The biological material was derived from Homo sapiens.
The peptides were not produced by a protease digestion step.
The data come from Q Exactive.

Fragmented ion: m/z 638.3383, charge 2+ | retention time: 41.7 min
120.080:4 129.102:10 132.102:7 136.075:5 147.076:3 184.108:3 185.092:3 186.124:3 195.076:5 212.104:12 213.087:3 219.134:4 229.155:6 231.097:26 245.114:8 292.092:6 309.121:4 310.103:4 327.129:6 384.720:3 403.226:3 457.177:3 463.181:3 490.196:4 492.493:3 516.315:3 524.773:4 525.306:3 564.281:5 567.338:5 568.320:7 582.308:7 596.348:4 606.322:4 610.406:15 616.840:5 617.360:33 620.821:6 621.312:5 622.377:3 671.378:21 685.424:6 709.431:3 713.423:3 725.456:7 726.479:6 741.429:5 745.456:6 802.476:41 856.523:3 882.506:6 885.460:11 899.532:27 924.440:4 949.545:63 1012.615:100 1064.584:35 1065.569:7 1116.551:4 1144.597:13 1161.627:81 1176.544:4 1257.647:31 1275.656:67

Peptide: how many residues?
Number of residues: 11.

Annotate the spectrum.
132.102 (y1 +L) | 403.226 (y3 +RD) | 516.315 (y4 +I) | 617.360 (y5 +T) | 745.456 (y6 +K) | 802.476 (y7 +G) | 949.545 (y8 +F) | 1064.584 (y9 +D) | 1161.627 (y10 +P) | 212.104 (b2 +NP) | 327.129 (b3 +D) | 195.076 (b2-NH3) | 309.121 (b3-H2O) | 310.103 (b3-NH3) | 457.177 (b4-NH3) | 564.281 (b10-NH3^2) | 184.108 (a2) | 185.092 (internal PD-CO) | 186.124 (internal GK) | 213.087 (internal PD) | 120.080 (immonium F)

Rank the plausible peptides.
{"NPDFGKTIRDL": "99%"}

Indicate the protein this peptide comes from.
Solute carrier organic anion transporter family member 4A1 (SLCO4A1, Q96BD0), residues 362 to 372.

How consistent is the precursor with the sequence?
The mass error is +0.1 ppm, as the calculated m/z is 638.3382.

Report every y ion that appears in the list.
y1, y3, y4, y5, y6, y7, y8, y9 and y10.

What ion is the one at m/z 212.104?
m/z 212.104 represents b2, namely the first 2 residues (NP), charge 1+.